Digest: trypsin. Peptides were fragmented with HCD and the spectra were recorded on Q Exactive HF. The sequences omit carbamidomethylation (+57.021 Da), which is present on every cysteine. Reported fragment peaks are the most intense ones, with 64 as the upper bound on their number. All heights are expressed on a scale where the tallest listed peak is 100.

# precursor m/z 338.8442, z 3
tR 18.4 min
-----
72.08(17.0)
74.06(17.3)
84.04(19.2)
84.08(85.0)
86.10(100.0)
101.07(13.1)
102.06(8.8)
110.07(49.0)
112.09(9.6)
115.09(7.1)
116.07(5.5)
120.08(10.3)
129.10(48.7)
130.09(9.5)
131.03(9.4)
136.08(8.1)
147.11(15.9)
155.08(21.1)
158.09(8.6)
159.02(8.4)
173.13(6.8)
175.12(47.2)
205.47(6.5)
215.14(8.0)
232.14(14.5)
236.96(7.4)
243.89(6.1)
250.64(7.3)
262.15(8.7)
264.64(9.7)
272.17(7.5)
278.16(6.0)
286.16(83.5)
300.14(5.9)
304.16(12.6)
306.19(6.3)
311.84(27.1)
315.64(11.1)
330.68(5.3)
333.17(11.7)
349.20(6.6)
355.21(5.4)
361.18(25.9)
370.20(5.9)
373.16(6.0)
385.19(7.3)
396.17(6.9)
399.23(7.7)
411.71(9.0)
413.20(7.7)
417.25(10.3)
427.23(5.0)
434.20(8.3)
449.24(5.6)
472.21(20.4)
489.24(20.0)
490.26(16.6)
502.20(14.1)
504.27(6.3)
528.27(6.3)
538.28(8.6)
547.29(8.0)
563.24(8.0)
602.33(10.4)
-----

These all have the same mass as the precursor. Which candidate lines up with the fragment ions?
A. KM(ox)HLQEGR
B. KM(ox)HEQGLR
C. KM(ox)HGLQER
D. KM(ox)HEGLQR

A fits best. The counts of b and y ions that match are 7 for A, 4 for B, 5 for C and 4 for D.

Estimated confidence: 99%
Peak annotations: 84.04 = imm. E-H2O | 84.08 = imm. K-NH3 | 86.10 = imm. L/I | 101.07 = imm. Q | 102.06 = imm. E | 110.07 = imm. H | 112.09 = imm. R-NH3 | 158.09 = y1-NH3+ | 175.12 = y1+ | 232.14 = y2+ | 333.17 = p-NH3+++ | 349.20 = b3-CH4SO+ | 361.18 = y3+ | 370.20 = y6++ | 396.17 = b3-NH3+ | 413.20 = b3+ | 472.21 = y4-NH3+ | 489.24 = y4+ | 602.33 = y5+